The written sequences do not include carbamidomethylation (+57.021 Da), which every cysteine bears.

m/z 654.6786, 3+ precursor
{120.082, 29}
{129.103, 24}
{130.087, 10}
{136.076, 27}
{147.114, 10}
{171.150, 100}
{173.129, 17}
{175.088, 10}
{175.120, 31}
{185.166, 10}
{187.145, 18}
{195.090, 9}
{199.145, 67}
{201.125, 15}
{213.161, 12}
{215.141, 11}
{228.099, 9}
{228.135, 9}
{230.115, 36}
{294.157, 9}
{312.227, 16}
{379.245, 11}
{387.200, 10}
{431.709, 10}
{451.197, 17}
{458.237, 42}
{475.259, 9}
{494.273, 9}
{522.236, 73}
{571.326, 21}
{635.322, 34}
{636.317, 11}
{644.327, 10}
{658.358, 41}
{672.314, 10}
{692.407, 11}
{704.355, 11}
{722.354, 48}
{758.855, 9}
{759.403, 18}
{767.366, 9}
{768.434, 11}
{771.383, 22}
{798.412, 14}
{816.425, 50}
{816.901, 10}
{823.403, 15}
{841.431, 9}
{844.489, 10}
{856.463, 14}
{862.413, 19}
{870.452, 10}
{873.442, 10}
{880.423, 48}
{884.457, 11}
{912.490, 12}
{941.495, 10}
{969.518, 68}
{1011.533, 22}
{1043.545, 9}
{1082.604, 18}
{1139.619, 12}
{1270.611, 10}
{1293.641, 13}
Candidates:
  VVLVGHSYGGIGTSLAM(ox)ER, 99%
Formula: C85H140N24O27S
Calculated mass: 1961.0040 Da
Intensity explained: 72%
Backbone bonds with an ion: 12 of 18
Neutral mass: 1961.014 Da
Order taken from the database: V4-S7, Y8-G9, M17-E18
Ions assigned:
* 136.08 = Y immonium
* 171.15 = a2
* 173.13 = SL-CO internal
* 175.12 = y1
* 185.17 = VL-CO internal
* 195.09 = GH internal
* 199.15 = b2
* 201.13 = SL internal
* 213.16 = VL internal
* 228.14 = GGI internal
* 294.16 = VGH internal
* 312.23 = b3
* 387.20 = y3-CH4SO
* 431.71 = y8-H2O^2+
* 451.20 = y3
* 458.24 = y4-CH4SO
* 522.24 = y4
* 571.33 = y5-CH4SO
* 635.32 = y5
* 658.36 = y6-CH4SO
* 692.41 = b7
* 722.35 = y6
* 759.40 = y7-CH4SO
* 767.37 = y15-H2O^2+
* 816.43 = y8-CH4SO
* 816.90 = y16-H2O^2+
* 823.40 = y7
* 862.41 = y8-H2O
* 873.44 = y17-H2O^2+
* 880.42 = y8
* 912.49 = b9
* 969.52 = b10
* 1043.55 = y11-CH4SO
* 1082.60 = b11
* 1139.62 = b12
* 1270.61 = y12
* 1293.64 = y13-CH4SO

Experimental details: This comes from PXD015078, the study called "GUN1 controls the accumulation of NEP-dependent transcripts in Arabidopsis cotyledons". Species sampled: Arabidopsis thaliana. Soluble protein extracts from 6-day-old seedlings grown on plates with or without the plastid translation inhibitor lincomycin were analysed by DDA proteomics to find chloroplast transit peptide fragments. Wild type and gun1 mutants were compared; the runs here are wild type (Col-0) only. Digestion was done with trypsin. Instrument of acquisition: Q Exactive.